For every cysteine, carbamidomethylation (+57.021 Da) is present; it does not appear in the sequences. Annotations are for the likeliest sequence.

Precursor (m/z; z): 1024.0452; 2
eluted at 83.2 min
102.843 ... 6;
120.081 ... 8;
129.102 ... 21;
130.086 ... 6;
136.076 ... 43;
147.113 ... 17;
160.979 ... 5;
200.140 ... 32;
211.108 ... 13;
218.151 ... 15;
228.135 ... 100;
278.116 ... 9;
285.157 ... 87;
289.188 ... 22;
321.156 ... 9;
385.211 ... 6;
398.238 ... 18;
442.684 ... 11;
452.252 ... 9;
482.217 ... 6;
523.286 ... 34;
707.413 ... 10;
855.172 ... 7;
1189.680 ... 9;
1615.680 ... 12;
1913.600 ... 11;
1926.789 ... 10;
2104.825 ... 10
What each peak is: 147.113: y(1); 218.151: y(2); 289.188: y(3); 452.252: y(4); 523.286: y(5); 707.413: y(7); 228.135: b(2); 285.157: b(3); 398.238: b(4); 129.102: y(1)-H2O; 130.086: y(1)-NH3; 211.108: b(2)-NH3; 200.140: a(2); 385.211: int GLVD; 136.076: imm Y
Ranking:
#1 NLGLVDELGNLSDAIAYAAK [probable]
Formula: C90H147N23O31
Theoretical neutral mass: 2046.0633 Da
Explained intensity: 80%
Backbone bonds with an ion: 9 of 19
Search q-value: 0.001
Neutral mass: 2046.076 Da
Residues whose order the peaks leave open: N1-L2, V5-D13, A14-I15

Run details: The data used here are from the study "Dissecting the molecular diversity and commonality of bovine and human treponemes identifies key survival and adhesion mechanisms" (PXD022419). Conditions of this sample: material: cell pellet. Protease used: trypsin. Measurements were performed with Q Exactive as the instrument.